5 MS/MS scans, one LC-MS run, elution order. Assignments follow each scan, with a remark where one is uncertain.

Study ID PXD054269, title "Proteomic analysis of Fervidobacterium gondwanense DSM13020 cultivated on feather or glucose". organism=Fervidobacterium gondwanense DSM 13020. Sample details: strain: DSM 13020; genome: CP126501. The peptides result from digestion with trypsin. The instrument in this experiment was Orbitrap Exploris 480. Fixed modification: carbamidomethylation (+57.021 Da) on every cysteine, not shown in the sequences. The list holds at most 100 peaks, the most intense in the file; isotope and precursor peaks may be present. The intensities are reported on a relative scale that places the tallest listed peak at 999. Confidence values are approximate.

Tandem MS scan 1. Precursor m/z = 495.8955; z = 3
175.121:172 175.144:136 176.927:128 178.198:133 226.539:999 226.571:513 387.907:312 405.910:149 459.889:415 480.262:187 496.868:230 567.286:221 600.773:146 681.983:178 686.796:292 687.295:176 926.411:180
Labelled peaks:
175.121: y1
480.262: y4
567.286: y5
926.411: y8
600.773: y10++
686.796: y12++
687.295: y12++ iso1
Leading candidate: LGDHHEETSSAFR
Confidence: very high, 99%
Explained intensity: 30% | Taxon: Fervidobacterium gondwanense | Neutral mass: 1484.665 Da

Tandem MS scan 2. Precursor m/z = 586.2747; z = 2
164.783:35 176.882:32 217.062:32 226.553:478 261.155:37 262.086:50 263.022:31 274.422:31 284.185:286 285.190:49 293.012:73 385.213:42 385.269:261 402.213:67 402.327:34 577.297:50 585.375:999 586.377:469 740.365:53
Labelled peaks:
261.155: y2
577.297: y5
740.365: y6
262.086: b2
Leading candidate: M(ox)NGLYTSQNK
Confidence: high, 90%
Explained intensity: 6% | Taxon: Fervidobacterium gondwanense | Neutral mass: 1170.535 Da

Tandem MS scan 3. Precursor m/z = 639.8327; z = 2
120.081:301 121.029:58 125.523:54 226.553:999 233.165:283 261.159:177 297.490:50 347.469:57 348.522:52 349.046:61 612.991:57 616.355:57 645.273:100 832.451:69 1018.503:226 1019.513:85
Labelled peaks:
616.355: y5
832.451: y7
261.159: b2
1018.503: b9
233.165: a2
120.081: imm. F
1019.513: b9 iso1
Leading candidate: IFGETDELINK
Confidence: high, 90%
Explained intensity: 45% | Taxon: Fervidobacterium gondwanense | Neutral mass: 1277.651 Da

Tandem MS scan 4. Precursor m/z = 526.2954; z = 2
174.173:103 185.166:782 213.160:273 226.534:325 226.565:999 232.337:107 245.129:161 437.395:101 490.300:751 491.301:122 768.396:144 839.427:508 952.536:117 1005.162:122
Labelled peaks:
490.300: y4
768.396: y6
839.427: y7
213.160: b2
185.166: a2
245.129: internal PF
491.301: y4 iso1
Leading candidate: VLAYDPFVK
Confidence: high, 90%
Explained intensity: 59% | Taxon: Fervidobacterium gondwanense | Neutral mass: 1050.576 Da

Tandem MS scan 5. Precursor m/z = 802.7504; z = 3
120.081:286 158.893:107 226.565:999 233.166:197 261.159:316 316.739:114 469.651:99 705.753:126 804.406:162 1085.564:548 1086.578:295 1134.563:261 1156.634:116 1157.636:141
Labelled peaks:
804.406: y8
1085.564: y11
1156.634: y12
261.159: b2
233.166: a2
120.081: imm. F
1157.636: y12 iso1
Leading candidate: IFVEETGVDFLAPAIGTSHGAFK
Confidence: low, 60%
Neutral mass: 2405.229 Da